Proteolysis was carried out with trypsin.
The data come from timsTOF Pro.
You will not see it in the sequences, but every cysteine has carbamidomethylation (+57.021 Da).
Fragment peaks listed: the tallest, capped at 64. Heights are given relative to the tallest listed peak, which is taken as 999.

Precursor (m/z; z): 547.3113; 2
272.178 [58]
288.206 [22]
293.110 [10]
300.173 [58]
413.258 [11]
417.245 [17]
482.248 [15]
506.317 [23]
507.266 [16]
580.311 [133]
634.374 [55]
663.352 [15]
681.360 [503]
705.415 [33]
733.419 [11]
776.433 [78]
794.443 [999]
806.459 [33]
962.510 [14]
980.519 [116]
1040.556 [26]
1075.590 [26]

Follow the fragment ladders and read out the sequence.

With m/z 547.3113 and charge 2+, the precursor has a neutral mass of 1092.608 Da.

Here is the y series, read from the C-terminus and starting from water plus a proton (19.018):
y2 288.206: +269.188 = a gap that may be L/I + R (this step gives no order)
y3 417.245: +129.039 = E
y4 580.311: +163.066 = Y
y5 681.360: +101.049 = T
y6 794.443: +113.083 = L/I
y7 980.519: +186.076 = W
Delta (MH+ - last y): 113.10 = L/I

Beginning at a proton (1.007), read the b ions from the N-terminus:
b2 300.173: +299.166 = a gap that may be L/I + W (this step gives no order)
b3 413.258: +113.085 = L/I

What the steps support is LWLTYE<269.188>; they leave the rest open. Mass does not tell L from I, so L stands for either.

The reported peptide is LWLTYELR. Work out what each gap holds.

LR accounts for the 269.188 gap (calc. 269.185).
The peptide's calculated mass is 1092.597 Da.

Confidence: confident
Assigned peaks: y2 288.21 | y3 417.25 | y4 580.31 | y5 681.36 | y6 794.44 | y7 980.52 | b2 300.17 | b3 413.26 | y5-H2O 663.35 | y6-H2O 776.43 | y7-H2O 962.51 | y7-NH3^2 482.25 | a2 272.18